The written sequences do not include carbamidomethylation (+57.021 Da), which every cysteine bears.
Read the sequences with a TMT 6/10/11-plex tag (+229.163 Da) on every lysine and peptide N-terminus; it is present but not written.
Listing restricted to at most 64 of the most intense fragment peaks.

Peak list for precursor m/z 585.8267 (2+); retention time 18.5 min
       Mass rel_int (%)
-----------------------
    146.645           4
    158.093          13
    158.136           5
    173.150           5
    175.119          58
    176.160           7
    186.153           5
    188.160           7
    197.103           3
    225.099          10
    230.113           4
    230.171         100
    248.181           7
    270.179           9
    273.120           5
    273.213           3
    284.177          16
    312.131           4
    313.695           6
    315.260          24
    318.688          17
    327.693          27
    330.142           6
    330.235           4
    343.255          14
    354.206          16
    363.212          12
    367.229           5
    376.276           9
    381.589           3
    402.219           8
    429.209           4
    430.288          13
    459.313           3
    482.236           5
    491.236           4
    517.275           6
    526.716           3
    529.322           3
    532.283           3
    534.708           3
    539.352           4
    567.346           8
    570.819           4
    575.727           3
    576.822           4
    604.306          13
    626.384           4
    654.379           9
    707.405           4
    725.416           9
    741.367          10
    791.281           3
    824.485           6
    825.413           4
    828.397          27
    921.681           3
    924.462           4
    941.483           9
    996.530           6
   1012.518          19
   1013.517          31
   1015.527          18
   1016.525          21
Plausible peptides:
* ISHSAVGDR [very strong]
PTMs: only the fixed ones
Formula: C46[13C]4H84N15[15N]O16
Calculated monoisotopic mass: 1169.6356 Da
Protein: Actin-binding LIM protein 2 (Ablim2, Q8BL65)
Residues: 337-345
Measured neutral mass: 1169.639 Da
Termini: one end was not made by the enzyme
Residues whose order the peaks leave open: G7-D8
Assigned peaks: 158.093 [y1-NH3] | 175.119 [y1] | 197.103 [internal SH-CO] | 225.099 [internal SH] | 230.171 [cleaved tag] | 273.120 [y2-NH3] | 312.131 [internal SHS] | 315.260 [a1] | 318.688 [b4-H2O²⁺] | 327.693 [b4²⁺] | 330.142 [y3-NH3] | 343.255 [b1] | 354.206 [b5-H2O²⁺] | 363.212 [b5²⁺] | 429.209 [y4-NH3] | 430.288 [b2] | 517.275 [y5] | 539.352 [a3] | 567.346 [b3] | 576.822 [p-H2O²⁺] | 604.306 [y6] | 626.384 [a4] | 654.379 [b4] | 707.405 [b5-H2O] | 725.416 [b5] | 741.367 [y7] | 824.485 [b6] | 828.397 [y8] | 996.530 [b8]

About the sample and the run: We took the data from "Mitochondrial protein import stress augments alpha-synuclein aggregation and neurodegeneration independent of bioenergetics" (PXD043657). Species of origin: Mus musculus. Sample details: material: spinal cord, Triton X-100 insoluble fraction; extract: 0.5% Triton X-100 insoluble fraction. Proteolysis was carried out with trypsin. For these measurements the instrument was Orbitrap Fusion Lumos.